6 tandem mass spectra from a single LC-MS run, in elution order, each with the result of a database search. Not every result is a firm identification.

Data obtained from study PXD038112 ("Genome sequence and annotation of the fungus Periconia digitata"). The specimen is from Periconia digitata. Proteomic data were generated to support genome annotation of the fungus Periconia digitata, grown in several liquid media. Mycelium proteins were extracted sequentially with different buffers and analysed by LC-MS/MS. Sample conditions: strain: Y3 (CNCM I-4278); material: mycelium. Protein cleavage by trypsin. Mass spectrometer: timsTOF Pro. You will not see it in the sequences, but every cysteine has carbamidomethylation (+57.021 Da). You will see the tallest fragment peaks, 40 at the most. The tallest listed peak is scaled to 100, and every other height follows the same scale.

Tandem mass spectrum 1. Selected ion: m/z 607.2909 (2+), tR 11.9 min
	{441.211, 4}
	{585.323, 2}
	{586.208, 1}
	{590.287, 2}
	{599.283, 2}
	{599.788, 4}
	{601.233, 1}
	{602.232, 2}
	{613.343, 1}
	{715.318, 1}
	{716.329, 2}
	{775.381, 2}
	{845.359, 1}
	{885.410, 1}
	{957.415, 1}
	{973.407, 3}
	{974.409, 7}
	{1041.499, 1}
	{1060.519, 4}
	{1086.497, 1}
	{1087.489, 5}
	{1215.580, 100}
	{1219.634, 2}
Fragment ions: y4 (441.211); y5 +C (601.233); b9-NH3 (1041.499)
Possible peptides: {"KLEELCPSTH": 0.60}

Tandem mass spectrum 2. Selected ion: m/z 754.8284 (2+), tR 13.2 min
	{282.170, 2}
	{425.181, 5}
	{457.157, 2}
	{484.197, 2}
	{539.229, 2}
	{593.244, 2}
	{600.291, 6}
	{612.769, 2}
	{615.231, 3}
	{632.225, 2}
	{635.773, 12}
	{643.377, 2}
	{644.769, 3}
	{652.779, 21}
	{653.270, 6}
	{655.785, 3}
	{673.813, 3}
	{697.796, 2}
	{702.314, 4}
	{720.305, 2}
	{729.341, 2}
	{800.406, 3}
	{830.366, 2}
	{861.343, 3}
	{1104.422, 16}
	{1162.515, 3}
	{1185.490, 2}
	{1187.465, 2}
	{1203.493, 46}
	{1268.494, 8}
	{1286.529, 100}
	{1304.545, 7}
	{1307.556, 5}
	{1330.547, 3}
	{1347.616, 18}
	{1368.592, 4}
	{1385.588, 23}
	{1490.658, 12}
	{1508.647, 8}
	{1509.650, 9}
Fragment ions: b7 (861.343); b9 +NE (1104.422); b10 +V (1203.493); b11 +T (1304.545); b11++ (652.779); b12++ +V (702.314); b4-H2O (457.157); b10-H2O (1185.490); b10-H2O++ (593.244); b11-H2O (1286.529); b12-H2O (1385.588); precursor (1508.647); precursor iso1 (1509.650)
Possible peptides: {"DTEEEKENEVTVS": 0.70}

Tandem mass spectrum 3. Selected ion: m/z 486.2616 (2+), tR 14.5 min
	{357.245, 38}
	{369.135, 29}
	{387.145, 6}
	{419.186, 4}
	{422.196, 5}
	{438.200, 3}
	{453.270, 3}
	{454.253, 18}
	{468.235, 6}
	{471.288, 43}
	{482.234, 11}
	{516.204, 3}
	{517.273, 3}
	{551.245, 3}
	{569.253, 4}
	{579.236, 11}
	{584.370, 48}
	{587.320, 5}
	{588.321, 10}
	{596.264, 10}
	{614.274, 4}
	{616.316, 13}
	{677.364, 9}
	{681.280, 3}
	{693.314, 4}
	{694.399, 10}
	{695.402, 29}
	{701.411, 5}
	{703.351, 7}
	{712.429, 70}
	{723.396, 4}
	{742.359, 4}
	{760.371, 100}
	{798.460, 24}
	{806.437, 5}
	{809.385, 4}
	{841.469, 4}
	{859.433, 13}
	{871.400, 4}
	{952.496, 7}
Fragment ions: y3 +PIK (357.245); y4 +N (471.288); y5 +L (584.370); y6 +Q (712.429); y7 +E (841.469); b3 +EEQ (387.145); b5 +LN (614.274); y6-NH3 (695.402); b3-H2O (369.135); b5-H2O (596.264); b6-H2O (693.314)
Possible peptides: {"EEQLNPIK selected as M+1": 0.99}
Molecular formula: C42H71N11O15; Monoisotopic mass: 969.5131 Da; Intensity explained: 48%

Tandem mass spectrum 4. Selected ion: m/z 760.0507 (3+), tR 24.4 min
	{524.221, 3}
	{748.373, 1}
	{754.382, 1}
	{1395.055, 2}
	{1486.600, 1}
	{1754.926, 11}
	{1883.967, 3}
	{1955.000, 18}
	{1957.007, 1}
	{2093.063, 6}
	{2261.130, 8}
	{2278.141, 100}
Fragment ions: y17 (1754.926); y18 +E (1883.967); y19 +A (1955.000); b4 (524.221); precursor-NH3+++ (754.382)
Possible peptides: {"WHAEPYPAISPTRPELSAAGK": 0.60}

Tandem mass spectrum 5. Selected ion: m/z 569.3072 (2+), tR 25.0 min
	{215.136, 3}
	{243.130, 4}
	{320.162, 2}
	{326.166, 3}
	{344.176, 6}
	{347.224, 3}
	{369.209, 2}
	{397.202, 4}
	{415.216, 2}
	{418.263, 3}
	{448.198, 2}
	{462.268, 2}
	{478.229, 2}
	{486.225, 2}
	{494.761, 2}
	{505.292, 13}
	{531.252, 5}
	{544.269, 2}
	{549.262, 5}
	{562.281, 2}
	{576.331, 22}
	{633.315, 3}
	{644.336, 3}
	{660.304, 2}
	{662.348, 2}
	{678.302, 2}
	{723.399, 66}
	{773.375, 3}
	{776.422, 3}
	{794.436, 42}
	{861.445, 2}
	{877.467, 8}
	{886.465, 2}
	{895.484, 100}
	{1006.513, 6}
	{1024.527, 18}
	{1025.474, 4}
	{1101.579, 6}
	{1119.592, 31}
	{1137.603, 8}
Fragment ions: y3 +ISK (347.224); y4 +A (418.263); y5 +S (505.292); y6 +A (576.331); y7 +F (723.399); y8 +A (794.436); y9 +T (895.484); y10 +E (1024.527); b2 +LE (243.130); b3 +T (344.176); b4 +A (415.216); b5 +F (562.281); b6 +A (633.315); y8-H2O (776.422); y9-H2O (877.467); y10-H2O (1006.513); b3-H2O (326.166); b4-H2O (397.202); b5-H2O (544.269); b8-H2O (773.375); b9-H2O (886.465); a2 (215.136); precursor (1137.603)
Possible peptides: {"LETAFASAISK": 0.99}
Molecular formula: C51H84N12O17; Monoisotopic mass: 1136.6077 Da; Intensity explained: 81%

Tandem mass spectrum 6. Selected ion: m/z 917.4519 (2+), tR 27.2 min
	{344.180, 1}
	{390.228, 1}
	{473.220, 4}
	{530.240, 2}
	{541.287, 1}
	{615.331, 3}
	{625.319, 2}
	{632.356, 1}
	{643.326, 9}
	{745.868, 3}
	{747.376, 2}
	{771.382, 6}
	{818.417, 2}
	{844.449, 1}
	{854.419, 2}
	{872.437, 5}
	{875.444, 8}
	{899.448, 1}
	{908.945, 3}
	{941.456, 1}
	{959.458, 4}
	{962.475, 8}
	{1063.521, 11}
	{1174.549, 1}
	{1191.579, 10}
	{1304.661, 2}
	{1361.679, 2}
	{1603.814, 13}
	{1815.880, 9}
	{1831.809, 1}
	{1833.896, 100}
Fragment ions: y4 (390.228); y6 +EI (632.356); y7 +D (747.376); y8 +A (818.417); y9 +G (875.444); y10 +S (962.475); y11 +T (1063.521); y12 +Q (1191.579); y13 +L (1304.661); y14 +G (1361.679); y15++ +E (745.868); y16 +L (1603.814); b3 +TEL (344.180); b4 +E (473.220); b5 +G (530.240); b6 +L (643.326); b7 +Q (771.382); b8 +T (872.437); b9 +S (959.458); y6-NH3 (615.331); y12-NH3 (1174.549); b6-H2O (625.319); b8-H2O (854.419); b9-H2O (941.456); precursor-NH3++ (908.945); precursor (1833.896)
Possible peptides: {"TELEGLQTSGADEITAAK": 0.99}
Molecular formula: C76H128N20O32; Monoisotopic mass: 1832.9004 Da; Intensity explained: 94%